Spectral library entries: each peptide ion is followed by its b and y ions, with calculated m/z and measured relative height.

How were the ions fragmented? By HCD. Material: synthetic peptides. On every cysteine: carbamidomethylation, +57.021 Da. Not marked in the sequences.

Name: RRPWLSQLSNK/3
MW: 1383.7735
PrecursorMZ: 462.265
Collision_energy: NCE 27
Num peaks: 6
147.113 333 y1+
261.156 111 y2+
462.762 999 b7++
519.304 444 b8++
562.820 777 b9++
619.841 888 b10++

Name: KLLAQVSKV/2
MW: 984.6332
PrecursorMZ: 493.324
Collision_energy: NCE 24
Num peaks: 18
118.086 105 y1+
242.186 245 b2+
246.181 210 y2+
333.213 228 y3+
355.270 210 b3+
370.737 35 b7++
426.307 105 b4+
429.276 18 y8++
432.282 140 y4+
434.784 298 b8++
554.366 140 b5+
560.340 140 y5+
631.377 403 y6+
653.434 456 b6+
740.466 719 b7+
744.461 999 y7+
857.545 771 y8+
868.561 175 b8+

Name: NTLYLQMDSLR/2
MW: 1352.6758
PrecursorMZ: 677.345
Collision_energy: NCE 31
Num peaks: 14
175.119 130 y1+
216.098 390 b2+
288.203 20 y2+
329.182 240 b3+
375.235 220 y3+
490.262 110 y4+
492.245 60 b4+
513.258 10 y8++
605.329 10 b5+
621.302 250 y5+
749.361 480 y6+
862.445 739 y7+
1025.508 999 y8+
1138.593 370 y9+

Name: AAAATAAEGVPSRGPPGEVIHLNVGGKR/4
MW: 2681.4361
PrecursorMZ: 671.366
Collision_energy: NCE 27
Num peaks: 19
143.081 315 b2+
214.119 368 b3+
285.156 158 b4+
386.203 105 b5+
440.759 53 y8++
457.241 105 b6+
624.018 315 y18+++
630.368 53 y6+
657.041 105 y19+++
676.048 421 y20+++
719.063 421 y21+++
742.742 894 y22+++
766.421 841 y23+++
800.103 999 y24+++
823.782 526 y25+++
847.461 473 y26+++
880.511 105 y8+
935.524 158 y18++
1013.569 53 y20++

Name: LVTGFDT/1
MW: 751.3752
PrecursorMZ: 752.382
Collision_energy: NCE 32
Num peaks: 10
120.066 65 y1+
213.160 999 b2+
235.092 413 y2+
314.207 304 b3+
371.229 239 b4+
382.161 195 y3+
439.182 130 y4+
518.297 109 b5+
540.230 456 y5+
639.298 65 y6+

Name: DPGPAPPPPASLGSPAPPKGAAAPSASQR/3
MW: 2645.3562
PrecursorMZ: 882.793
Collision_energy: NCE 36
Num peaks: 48
175.119 130 y1+
213.087 180 b2+
270.108 180 b3+
303.178 30 y2+
323.169 290 y6++
367.161 120 b4+
390.210 50 y3+
394.206 10 y8++
438.198 549 b5+
461.247 50 y4+
522.283 110 y11++
535.251 70 b6+
548.279 40 y5+
570.810 150 y12++
619.336 999 y13++
632.304 20 b7+
645.331 500 y6+
654.855 20 y14++
703.381 60 y15++
716.369 220 y7+
729.357 20 b8+
746.897 40 y16++
775.408 50 y17++
787.406 230 y8+
831.950 40 y18++
858.443 160 y9+
875.466 210 y19++
897.446 40 b10+
910.984 50 y20++
915.464 599 y10+
959.511 210 y21++
984.479 40 b11+
1008.037 679 y22++
1043.559 170 y11+
1056.563 330 y23++
1097.563 20 b12+
1105.090 190 y24++
1140.612 470 y12+
1237.665 649 y13+
1241.616 20 b14+
1308.702 80 y14+
1405.755 420 y15+
1492.787 60 y16+
1549.808 160 y17+
1662.892 30 y18+
1749.924 40 y19+
1820.961 30 y20+
1918.014 60 y21+

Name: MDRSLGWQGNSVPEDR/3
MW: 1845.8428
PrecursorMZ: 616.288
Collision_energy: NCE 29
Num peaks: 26
175.119 120 y1+
258.624 190 y4++
290.146 90 y2+
308.158 20 y5++
419.188 30 y3+
423.700 80 b7++
487.729 70 b8++
490.208 20 b4+
501.236 10 y9++
516.241 999 y4+
573.261 30 b10++
594.276 20 y10++
603.292 100 b5+
615.310 140 y5+
660.313 160 b6+
702.342 170 y6+
816.385 110 y7+
846.393 260 b7+
858.408 30 y15++
873.406 340 y8+
974.451 110 b8+
1001.465 30 y9+
1031.473 60 b9+
1145.516 20 b10+
1232.548 20 b11+
1331.616 20 b12+